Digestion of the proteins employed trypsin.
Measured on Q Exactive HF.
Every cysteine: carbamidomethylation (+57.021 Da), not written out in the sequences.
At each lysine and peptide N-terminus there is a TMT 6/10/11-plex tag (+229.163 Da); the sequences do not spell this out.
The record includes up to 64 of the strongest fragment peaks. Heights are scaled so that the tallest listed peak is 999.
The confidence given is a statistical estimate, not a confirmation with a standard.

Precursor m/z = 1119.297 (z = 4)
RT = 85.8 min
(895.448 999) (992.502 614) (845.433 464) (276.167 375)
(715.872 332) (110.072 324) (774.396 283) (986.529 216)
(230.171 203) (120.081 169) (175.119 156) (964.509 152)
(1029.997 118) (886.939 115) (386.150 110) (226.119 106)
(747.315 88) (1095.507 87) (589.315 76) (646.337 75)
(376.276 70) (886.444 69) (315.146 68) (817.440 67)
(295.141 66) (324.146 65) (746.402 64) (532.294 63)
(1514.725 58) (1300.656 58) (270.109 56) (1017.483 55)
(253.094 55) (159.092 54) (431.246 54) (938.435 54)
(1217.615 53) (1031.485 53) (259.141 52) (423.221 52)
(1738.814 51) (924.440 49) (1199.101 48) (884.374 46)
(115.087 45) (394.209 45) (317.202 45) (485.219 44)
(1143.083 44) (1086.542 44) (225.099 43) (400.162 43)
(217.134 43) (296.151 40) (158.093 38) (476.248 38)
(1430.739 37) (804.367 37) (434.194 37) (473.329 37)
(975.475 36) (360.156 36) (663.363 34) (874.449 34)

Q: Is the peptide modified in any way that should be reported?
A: No, none to report.

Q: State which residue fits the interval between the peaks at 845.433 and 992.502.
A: The gap equals 147.069 and corresponds to phenylalanine (F), which has a residue mass of 147.068.

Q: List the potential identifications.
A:
  SNTGGQAFPQCVFDHWQILPGDPFDNSSRPSQVVAETR (99%)

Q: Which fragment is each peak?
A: 110.072 [imm. H] | 120.081 [imm. F] | 158.093 [y1-17] | 159.092 [imm. W] | 175.119 [y1] | 225.099 [int DH-28] | 226.119 [int PQ] | 230.171 [intact tag] | 253.094 [int DH] | 259.141 [y2-17] | 270.109 [int PGD] | 276.167 [y2] | 296.151 [int HW-28] | 315.146 [int WQ] | 317.202 [b1] | 324.146 [int HW] | 360.156 [int DPF] | 386.150 [int PQC] | 400.162 [int FDH] | 431.246 [b2] | 476.248 [y4] | 485.219 [int PQCV] | 532.294 [b3] | 589.315 [b4] | 646.337 [b5] | 715.872 [y13^2] | 746.402 [a6] | 747.315 [int PQCVFD] | 774.396 [b6] | 817.440 [a7] | 845.433 [b7] | 886.444 [y16-18^2] | 886.939 [y16-17^2] | 895.448 [y16^2] | 938.435 [b15^2] | 964.509 [a8] | 975.475 [b8-17] | 986.529 [y9] | 992.502 [b8] | 1029.997 [y19^2] | 1031.485 [b16^2] | 1086.542 [y20^2] | 1095.507 [b17^2] | 1143.083 [y21^2] | 1217.615 [b10] | 1430.739 [y13] | 1738.814 [b14]

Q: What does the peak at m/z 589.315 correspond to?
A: m/z 589.315 represents b4, namely the first 4 residues (SNTG), charge 1+.

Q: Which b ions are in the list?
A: b1, b2, b3, b4, b5, b6, b7, b8, b10, b14, b15, b16 and b17.

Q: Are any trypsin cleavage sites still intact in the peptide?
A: No, none.